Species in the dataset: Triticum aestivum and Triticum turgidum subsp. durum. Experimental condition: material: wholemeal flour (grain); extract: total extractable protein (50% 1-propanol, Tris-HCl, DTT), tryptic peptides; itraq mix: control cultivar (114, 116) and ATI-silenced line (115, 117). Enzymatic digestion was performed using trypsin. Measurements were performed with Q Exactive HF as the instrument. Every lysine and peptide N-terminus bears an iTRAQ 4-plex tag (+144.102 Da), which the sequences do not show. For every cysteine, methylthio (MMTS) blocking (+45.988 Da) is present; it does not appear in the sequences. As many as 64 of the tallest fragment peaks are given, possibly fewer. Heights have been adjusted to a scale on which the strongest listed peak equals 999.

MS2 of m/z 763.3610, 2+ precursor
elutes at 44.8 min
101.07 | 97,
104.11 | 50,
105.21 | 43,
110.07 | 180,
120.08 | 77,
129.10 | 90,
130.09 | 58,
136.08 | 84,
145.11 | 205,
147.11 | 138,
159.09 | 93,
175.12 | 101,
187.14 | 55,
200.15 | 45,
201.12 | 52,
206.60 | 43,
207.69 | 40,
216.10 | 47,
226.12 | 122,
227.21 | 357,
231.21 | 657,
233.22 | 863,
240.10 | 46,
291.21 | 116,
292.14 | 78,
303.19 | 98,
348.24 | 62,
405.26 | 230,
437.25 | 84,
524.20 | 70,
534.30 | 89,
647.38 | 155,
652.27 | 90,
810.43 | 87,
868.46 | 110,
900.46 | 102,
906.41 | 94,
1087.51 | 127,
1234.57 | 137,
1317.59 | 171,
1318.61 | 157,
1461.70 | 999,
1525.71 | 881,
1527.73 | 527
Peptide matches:
1) M(ox)FCAGYLEGGK [0.99]
Chemical formula: C61[13C]6H104N14[15N]2O18S3
Theoretical neutral mass: 1524.7019 Da
Mass error: +3.7 ppm
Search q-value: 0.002
Protein match: Serine protease 1 (PRSS1, P00760)
Location: 183-193
Organism: Bos taurus
Cleavage: one end was not made by the enzyme
Residues the ladder does not order: C3-G5
Peak identities: {"1525.71": "precursor", "405.26": "y_3", "145.11": "whole tag", "647.38": "y_5", "1234.57": "y_10", "1087.51": "y_9", "291.21": "y_1", "652.27": "b_5-CH4SO", "534.30": "y_4", "810.43": "y_6", "136.08": "immonium Y", "292.14": "b_1", "120.08": "immonium F", "348.24": "y_2"}